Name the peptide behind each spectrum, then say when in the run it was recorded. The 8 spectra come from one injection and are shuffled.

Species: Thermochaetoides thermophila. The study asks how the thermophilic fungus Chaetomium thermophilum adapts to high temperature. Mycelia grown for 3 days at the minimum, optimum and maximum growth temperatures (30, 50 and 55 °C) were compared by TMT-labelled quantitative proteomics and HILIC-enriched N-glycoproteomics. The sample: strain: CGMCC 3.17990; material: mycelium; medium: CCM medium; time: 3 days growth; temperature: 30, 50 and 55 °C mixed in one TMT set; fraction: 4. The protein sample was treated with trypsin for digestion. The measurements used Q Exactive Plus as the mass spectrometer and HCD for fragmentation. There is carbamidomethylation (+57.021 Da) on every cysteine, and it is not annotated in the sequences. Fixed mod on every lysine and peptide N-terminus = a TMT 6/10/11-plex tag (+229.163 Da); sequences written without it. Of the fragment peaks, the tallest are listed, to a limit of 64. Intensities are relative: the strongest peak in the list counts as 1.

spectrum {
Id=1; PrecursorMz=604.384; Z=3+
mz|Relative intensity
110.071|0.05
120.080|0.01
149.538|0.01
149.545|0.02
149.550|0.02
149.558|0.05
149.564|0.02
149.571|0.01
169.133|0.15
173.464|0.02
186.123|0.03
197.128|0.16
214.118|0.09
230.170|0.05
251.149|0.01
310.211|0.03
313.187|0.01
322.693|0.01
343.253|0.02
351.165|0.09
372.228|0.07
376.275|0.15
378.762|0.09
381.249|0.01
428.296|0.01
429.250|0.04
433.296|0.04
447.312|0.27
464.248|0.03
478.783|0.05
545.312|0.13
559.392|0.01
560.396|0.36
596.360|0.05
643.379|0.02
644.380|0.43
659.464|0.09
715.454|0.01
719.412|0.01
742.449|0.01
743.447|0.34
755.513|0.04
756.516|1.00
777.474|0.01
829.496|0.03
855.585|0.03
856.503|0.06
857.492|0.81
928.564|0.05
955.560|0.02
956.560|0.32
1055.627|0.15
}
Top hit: LSDVVNVVPVIAK
Chance of being right: 99%
Assigned peaks:
376.28: y1
447.31: y2
560.40: y3
659.46: y4
756.52: y5
378.76: y5^2
855.59: y6
428.30: y6^2
343.25: b1
545.31: b3
644.38: b4
743.45: b5
857.49: b6
956.56: b7
1055.63: b8
715.45: a5
829.50: a6
928.56: a7
169.13: internal-VP-CO
186.12: internal-VN-CO
197.13: internal-VP
214.12: internal-VN
310.21: internal-PVI
313.19: internal-VVN
381.25: internal-PVIA
230.17: intact tag
tR = 31.3 min

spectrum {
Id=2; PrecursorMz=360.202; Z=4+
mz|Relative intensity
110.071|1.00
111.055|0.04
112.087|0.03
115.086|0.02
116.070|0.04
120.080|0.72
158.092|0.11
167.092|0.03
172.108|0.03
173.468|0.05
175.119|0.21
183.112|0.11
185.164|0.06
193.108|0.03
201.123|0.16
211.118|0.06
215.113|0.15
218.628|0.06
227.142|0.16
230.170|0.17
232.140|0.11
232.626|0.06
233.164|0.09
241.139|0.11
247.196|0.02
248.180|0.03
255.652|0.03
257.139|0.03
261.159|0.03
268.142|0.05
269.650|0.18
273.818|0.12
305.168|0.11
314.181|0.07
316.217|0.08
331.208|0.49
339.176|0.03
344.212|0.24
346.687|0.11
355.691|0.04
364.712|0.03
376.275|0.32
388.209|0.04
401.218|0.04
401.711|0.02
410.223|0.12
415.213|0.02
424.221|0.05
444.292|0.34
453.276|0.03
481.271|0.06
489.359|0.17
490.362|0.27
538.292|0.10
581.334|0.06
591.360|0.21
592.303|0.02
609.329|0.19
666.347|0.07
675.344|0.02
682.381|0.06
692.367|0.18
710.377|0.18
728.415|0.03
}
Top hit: NHGATHFIVGR
Chance of being right: 99%
Assigned peaks:
175.12: y1
232.14: y2
331.21: y3
444.29: y4
591.36: y5
728.42: y6
364.71: y6^2
344.21: b1
481.27: b2
241.14: b2^2
538.29: b3
269.65: b3^2
609.33: b4
305.17: b4^2
710.38: b5
355.69: b5^2
424.22: b6^2
158.09: y1-NH3
215.11: y2-NH3
314.18: y3-NH3
232.63: b2-NH3^2
592.30: b4-NH3
692.37: b5-H2O
346.69: b5-H2O^2
415.21: b6-H2O^2
316.22: a1
453.28: a2
581.33: a4
682.38: a5
233.16: internal-FI-CO
261.16: internal-FI
110.07: imm(H)
112.09: imm(R-NH3)
120.08: imm(F)
230.17: intact tag
tR = 9.3 min

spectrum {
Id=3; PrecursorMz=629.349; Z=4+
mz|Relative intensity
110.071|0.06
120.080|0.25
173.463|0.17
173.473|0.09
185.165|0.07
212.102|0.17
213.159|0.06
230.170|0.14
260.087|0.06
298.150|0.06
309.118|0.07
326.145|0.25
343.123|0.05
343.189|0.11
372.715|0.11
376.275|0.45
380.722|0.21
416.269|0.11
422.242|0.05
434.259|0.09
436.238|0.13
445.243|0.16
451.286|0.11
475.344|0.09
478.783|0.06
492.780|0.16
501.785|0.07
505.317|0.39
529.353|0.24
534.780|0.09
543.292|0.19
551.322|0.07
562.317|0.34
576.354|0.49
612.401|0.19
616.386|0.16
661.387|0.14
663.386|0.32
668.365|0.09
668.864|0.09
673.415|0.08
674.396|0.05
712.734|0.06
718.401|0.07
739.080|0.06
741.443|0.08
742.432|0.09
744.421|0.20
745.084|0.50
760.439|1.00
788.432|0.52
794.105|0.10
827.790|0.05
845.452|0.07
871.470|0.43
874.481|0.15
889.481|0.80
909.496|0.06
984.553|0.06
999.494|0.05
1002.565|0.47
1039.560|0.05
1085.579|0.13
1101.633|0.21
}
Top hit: SVLSGDTLVLTNPNNPSAEK
Chance of being right: 99%
Assigned peaks:
376.28: y1
505.32: y2
576.35: y3
663.39: y4
760.44: y5
380.72: y5^2
874.48: y6
1085.58: y8
543.29: y8^2
416.27: b2
529.35: b3
616.39: b4
788.43: b6
889.48: b7
1002.57: b8
1101.63: b9
742.43: y5-H2O
534.78: y8-NH3^2
871.47: b7-H2O
984.55: b8-H2O
185.17: internal-VL-CO
212.10: internal-NP
213.16: internal-VL
260.09: internal-SGD
326.15: internal-NPN
230.17: intact tag
tR = 25.5 min

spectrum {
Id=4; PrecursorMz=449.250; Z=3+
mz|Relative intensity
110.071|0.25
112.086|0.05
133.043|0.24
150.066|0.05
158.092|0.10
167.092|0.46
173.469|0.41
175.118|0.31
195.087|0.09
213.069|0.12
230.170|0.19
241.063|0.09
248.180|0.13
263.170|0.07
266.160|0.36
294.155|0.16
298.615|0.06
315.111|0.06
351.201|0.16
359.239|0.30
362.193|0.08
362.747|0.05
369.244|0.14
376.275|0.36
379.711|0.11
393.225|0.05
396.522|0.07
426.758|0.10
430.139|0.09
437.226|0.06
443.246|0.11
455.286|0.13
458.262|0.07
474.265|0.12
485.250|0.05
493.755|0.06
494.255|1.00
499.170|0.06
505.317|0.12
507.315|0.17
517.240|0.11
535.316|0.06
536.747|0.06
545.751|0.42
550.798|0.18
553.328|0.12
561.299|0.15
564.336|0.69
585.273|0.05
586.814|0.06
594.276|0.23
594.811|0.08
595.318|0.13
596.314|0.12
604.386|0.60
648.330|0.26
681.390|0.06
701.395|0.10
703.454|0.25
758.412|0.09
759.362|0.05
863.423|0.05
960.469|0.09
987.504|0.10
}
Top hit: RPSQSSDLAR
Chance of being right: 99%
Assigned peaks:
175.12: y1
359.24: y3
474.27: y4
561.30: y5
648.33: y6
863.42: y8
960.47: y9
393.23: b5^2
987.50: b7
494.26: b7^2
550.80: b8^2
158.09: y1-NH3
759.36: y7-NH3
553.33: b3-NH3
681.39: b4-NH3
485.25: b7-H2O^2
443.25: prec-H2O^3
112.09: imm(R-NH3)
230.17: intact tag
tR = 6.6 min

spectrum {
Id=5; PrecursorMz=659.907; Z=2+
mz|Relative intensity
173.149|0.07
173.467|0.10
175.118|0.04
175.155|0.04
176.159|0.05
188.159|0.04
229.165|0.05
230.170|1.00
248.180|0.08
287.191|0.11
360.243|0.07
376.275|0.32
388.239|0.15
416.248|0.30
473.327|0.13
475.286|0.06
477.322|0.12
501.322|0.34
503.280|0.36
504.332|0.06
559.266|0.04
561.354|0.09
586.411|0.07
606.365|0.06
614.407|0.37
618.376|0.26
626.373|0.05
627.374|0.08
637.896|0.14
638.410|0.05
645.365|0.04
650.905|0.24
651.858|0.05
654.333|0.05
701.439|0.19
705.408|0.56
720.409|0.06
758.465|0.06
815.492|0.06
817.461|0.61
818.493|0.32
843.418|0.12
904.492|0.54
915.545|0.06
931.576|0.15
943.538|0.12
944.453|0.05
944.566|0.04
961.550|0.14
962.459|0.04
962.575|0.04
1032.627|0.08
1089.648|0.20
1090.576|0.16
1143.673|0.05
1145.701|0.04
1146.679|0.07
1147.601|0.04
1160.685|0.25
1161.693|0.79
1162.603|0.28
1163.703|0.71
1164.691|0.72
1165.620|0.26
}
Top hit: GTLLSGGQK
Chance of being right: 99%
Assigned peaks:
376.28: y1
504.33: y2
561.35: y3
618.38: y4
705.41: y5
818.49: y6
931.58: y7
1032.63: y8
287.19: b1
388.24: b2
501.32: b3
614.41: b4
701.44: b5
758.47: b6
943.54: b8
360.24: a2
473.33: a3
586.41: a4
915.55: a8
650.91: prec-H2O^2
230.17: intact tag
tR = 16.4 min

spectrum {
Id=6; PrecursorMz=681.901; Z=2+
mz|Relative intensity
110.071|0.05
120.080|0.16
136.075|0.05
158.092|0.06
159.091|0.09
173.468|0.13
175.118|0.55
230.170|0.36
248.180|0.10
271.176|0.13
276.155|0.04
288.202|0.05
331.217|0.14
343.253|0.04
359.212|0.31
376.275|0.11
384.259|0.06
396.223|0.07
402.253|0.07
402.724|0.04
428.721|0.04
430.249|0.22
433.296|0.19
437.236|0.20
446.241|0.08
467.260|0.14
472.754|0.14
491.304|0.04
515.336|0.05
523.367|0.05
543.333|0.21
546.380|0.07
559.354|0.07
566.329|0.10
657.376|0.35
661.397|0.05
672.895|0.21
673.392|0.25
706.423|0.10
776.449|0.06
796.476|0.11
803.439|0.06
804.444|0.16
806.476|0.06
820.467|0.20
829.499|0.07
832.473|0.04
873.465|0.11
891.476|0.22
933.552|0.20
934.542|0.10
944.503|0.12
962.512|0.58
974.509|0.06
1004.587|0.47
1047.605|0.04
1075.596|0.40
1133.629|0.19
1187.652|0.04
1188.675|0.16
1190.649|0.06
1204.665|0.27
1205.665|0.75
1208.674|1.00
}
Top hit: EALNFSALLR
Chance of being right: 99%
Assigned peaks:
175.12: y1
288.20: y2
559.35: y5
706.42: y6
820.47: y7
933.55: y8
1004.59: y9
359.21: b1
430.25: b2
543.33: b3
657.38: b4
804.44: b5
891.48: b6
962.51: b7
1075.60: b8
1188.68: b9
158.09: y1-NH3
271.18: y2-NH3
384.26: y3-NH3
803.44: y7-NH3
873.47: b6-H2O
944.50: b7-H2O
331.22: a1
402.25: a2
515.34: a3
776.45: a5
1047.61: a8
672.90: prec-H2O^2
673.39: prec-NH3^2
446.24: internal-ALNF
120.08: imm(F)
230.17: intact tag
tR = 31.8 min

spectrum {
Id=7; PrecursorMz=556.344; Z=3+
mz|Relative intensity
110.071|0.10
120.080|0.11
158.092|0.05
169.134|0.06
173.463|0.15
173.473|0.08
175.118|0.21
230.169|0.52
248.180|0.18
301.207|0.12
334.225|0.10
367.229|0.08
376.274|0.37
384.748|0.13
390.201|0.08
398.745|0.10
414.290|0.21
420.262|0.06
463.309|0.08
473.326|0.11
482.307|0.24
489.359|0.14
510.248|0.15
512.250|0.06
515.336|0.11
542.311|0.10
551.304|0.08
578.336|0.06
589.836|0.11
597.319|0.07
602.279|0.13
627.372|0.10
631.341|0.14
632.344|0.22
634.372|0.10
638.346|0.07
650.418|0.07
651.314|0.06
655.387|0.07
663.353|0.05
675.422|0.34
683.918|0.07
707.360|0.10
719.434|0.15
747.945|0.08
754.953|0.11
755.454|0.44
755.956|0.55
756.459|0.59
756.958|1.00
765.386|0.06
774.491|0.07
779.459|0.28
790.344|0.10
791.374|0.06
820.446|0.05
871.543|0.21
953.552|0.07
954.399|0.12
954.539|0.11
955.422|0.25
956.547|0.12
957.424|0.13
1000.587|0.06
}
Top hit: AIPREPVGEIK
Chance of being right: 99%
Assigned peaks:
376.27: y1
489.36: y2
675.42: y4
774.49: y5
871.54: y6
1000.59: y7
627.37: y9^2
683.92: y10^2
301.21: b1
414.29: b2
334.23: b4^2
398.75: b5^2
589.84: b9^2
650.42: b4-NH3
779.46: b5-NH3
230.17: intact tag
tR = 16.4 min

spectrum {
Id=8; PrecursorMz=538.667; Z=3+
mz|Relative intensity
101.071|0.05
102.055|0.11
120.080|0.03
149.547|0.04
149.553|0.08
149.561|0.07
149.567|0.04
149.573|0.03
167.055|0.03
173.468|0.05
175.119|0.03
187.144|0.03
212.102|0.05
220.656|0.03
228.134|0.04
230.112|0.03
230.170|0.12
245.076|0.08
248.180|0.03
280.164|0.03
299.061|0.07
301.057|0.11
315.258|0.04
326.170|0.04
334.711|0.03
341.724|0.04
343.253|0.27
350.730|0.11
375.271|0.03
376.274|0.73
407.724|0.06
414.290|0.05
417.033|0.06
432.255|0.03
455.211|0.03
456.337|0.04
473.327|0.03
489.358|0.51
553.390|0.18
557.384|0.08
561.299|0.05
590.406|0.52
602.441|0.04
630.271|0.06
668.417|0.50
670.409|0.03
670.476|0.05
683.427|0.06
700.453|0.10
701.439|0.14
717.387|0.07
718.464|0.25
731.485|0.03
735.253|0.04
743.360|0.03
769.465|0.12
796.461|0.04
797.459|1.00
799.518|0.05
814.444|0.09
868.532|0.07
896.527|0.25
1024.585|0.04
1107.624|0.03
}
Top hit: LPLDEVQTIK
Chance of being right: 99%
Assigned peaks:
376.27: y1
489.36: y2
590.41: y3
718.46: y4
343.25: b1
553.39: b3
668.42: b4
797.46: b5
896.53: b6
1024.59: b7
700.45: y4-H2O
701.44: y4-NH3
350.73: y4-H2O^2
799.52: y5-H2O
1107.62: b8-H2O
315.26: a1
769.47: a5
868.53: a6
212.10: internal-QT-H2O
228.13: internal-VQ
230.11: internal-QT
245.08: internal-DE
326.17: internal-PLD
455.21: internal-PLDE
101.07: imm(Q)
102.06: imm(E)
230.17: intact tag
Likely co-fragmented peptide: LITLEPGVESAVR (3+), giving y1 175.12, y4 432.26, b2 456.34, b3 557.38, y5 561.30, y7 717.39, y8 814.44
tR = 26.6 min